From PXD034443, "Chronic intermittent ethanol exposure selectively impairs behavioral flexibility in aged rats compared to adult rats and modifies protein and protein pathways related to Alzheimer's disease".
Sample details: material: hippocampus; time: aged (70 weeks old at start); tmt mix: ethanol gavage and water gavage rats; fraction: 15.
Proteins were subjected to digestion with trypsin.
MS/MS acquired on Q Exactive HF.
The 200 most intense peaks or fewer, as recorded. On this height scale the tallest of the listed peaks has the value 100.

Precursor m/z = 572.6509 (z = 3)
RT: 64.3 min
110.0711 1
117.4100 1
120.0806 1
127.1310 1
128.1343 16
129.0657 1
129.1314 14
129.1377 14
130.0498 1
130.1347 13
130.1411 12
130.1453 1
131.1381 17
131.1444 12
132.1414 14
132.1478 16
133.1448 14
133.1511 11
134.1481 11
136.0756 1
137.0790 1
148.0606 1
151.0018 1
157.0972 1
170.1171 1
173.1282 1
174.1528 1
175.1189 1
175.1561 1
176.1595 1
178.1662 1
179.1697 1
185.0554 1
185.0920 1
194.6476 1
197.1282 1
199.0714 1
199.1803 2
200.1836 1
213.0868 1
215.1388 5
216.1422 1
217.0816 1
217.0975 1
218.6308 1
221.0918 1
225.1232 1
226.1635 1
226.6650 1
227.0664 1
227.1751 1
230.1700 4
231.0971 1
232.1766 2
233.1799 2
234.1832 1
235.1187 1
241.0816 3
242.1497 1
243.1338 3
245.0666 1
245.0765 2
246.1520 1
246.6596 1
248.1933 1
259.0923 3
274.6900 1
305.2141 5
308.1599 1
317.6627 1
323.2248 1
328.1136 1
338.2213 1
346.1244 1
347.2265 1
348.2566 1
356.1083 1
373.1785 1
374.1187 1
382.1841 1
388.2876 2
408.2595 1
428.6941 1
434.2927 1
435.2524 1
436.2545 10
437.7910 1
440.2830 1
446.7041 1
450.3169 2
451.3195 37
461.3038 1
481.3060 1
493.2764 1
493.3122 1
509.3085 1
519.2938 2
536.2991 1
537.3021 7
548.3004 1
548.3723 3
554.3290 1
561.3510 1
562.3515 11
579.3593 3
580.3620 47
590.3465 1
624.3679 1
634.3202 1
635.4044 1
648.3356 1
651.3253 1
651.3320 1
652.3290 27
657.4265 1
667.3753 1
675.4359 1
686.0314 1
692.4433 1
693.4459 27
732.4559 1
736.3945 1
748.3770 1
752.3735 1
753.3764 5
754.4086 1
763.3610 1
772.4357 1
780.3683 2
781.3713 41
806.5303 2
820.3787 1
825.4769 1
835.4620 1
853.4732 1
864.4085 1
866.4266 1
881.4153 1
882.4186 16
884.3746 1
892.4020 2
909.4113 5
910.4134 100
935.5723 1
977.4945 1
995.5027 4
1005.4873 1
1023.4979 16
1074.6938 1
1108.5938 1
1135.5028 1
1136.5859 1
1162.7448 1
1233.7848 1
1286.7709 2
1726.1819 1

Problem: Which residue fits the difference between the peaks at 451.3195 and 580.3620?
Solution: That is a gap of 129.0425, so it matches glutamate (E) (residue mass 129.0426).

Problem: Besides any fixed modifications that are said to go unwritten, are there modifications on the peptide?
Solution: Yes. What should be reported: a TMTpro tag on the N-terminus and a TMTpro tag on K9.

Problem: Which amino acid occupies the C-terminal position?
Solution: K, that is, lysine.

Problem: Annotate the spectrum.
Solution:
* 127.1310 = tag reporter
* 128.1343 = tag reporter
* 129.1314 = tag reporter
* 129.1377 = tag reporter
* 130.1347 = tag reporter
* 130.1411 = tag reporter
* 130.1453 = tag reporter
* 131.1381 = tag reporter
* 131.1444 = tag reporter
* 132.1414 = tag reporter
* 132.1478 = tag reporter
* 133.1448 = tag reporter
* 133.1511 = tag reporter
* 134.1481 = tag reporter
* 199.0714 = int TD-H2O
* 199.1803 = int IL-CO
* 200.1836 = int IL-CO isotope
* 215.1388 = int EI-CO
* 216.1422 = int EI-CO isotope
* 217.0816 = int TD
* 225.1232 = int EI-H2O
* 226.1635 = y1++
* 226.6650 = y1++ isotope
* 227.0664 = int DE-H2O
* 227.1751 = int IL
* 231.0971 = int EE-CO
* 241.0816 = int EE-H2O
* 243.1338 = int EI
* 245.0765 = int DE
* 259.0923 = int EE
* 305.2141 = tag ion
* 328.1136 = int TDE-H2O
* 338.2213 = y3-H2O++
* 346.1244 = int TDE
* 347.2265 = y3++
* 356.1083 = int DEE-H2O
* 374.1187 = int DEE
* 408.2595 = a1
* 434.2927 = y1-NH3
* 436.2545 = b1
* 451.3195 = y1
* 509.3085 = a2
* 519.2938 = b2-H2O
* 537.3021 = b2
* 562.3515 = y2-H2O
* 580.3620 = y2
* 634.3202 = b3-H2O
* 652.3290 = b3
* 675.4359 = y3-H2O
* 693.4459 = y3
* 753.3764 = a4
* 763.3610 = b4-H2O
* 781.3713 = b4
* 806.5303 = y4
* 882.4186 = a5
* 892.4020 = b5-H2O
* 910.4134 = b5
* 935.5723 = y5
* 995.5027 = a6
* 1005.4873 = b6-H2O
* 1023.4979 = b6
* 1108.5938 = a7
* 1136.5859 = b7

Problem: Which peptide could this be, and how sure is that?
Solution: [TMTpro]-MTDEEILEK[TMTpro], probability 99%

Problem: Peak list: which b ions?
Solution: b1, b2, b3, b4, b5, b6 and b7.

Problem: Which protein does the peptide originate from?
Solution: Serine/threonine-protein kinase PAK 3 (Pak3, Q62829), residues 246 to 254.

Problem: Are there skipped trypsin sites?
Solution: None.

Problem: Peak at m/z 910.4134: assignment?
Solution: m/z: 910.4134 | Ion: b5 | Description: the first 5 residues (MTDEE), charge 1+